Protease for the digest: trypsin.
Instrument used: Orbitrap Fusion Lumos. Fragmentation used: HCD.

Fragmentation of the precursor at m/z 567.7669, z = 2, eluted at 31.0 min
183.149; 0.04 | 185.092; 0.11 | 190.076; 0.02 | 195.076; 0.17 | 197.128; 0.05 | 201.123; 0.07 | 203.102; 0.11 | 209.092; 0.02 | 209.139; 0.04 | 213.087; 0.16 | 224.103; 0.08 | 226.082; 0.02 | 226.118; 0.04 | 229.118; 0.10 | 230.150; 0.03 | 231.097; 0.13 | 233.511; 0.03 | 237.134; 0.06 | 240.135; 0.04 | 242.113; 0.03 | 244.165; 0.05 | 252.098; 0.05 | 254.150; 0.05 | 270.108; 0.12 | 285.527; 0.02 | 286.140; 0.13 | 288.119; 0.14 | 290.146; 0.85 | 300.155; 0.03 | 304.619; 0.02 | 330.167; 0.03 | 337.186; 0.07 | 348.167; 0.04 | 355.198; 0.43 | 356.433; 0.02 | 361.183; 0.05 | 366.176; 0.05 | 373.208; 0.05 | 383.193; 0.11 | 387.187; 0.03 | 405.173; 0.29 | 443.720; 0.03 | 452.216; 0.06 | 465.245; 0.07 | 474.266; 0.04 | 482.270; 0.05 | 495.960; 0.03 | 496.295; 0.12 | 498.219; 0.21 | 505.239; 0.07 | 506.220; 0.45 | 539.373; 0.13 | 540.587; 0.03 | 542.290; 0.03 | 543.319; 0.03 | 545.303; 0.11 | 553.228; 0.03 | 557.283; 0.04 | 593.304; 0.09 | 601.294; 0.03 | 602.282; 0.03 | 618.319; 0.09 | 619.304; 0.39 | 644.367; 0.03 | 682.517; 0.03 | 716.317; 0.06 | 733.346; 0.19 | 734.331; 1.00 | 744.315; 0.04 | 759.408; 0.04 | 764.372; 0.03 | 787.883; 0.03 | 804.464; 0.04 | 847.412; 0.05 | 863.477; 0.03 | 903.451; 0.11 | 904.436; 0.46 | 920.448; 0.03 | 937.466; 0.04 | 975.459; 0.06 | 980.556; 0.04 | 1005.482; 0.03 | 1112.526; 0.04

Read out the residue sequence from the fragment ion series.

A neutral mass of 1133.519 Da follows from the precursor at m/z 567.7669 with charge 2+.

In the y series, reading runs from the C-terminus and begins at water plus a proton (19.018):
y2 290.146: +271.128 = a gap that could be D + R
y3 405.173: +115.027 = tentatively D
y4 506.220: +101.047 = T
y5 619.304: +113.084 = L/I
y6 734.331: +115.027 = D
y7 847.412: +113.081 = L/I
y8 904.436: +57.024 = G
y9 1005.482: +101.046 = T
Beyond the last y ion, up to the whole peptide (MH+): 129.04 = E

Starting from a proton (1.007), the b series reads from the N-terminus:
b2 231.097: +230.090 = a gap that could be E + T, or M + V
b3 288.119: +57.022 = G

Together the steps give ETGLDLT{115.027}{271.128}, with each open stretch written as its mass. L = Leu or Ile.

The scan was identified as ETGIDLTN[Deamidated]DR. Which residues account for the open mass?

The gap of 115.027 is N[Deamidated], calculated 115.027.
The gap of 271.128 is DR, calculated 271.128.
Its calculated mass is 1133.520 Da, and the precursor gives 1133.519.

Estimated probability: 0.99
Peak labels: internal ID-CO at 201.123, a2 at 203.102, b2-H2O at 213.087, internal ID at 229.118, b2 at 231.097, b3-H2O at 270.108, internal GID at 286.140, b3 at 288.119, y2 at 290.146, internal DLT at 330.167, b4-H2O at 383.193, internal TGID at 387.187, y3 at 405.173, y8-H2O(2+) at 443.720, b5-H2O at 498.219, y4 at 506.220, y5-H2O at 601.294, y5-NH3 at 602.282, y5 at 619.304, y6-H2O at 716.317, y6 at 734.331, y7 at 847.412, y8 at 904.436, y9 at 1005.482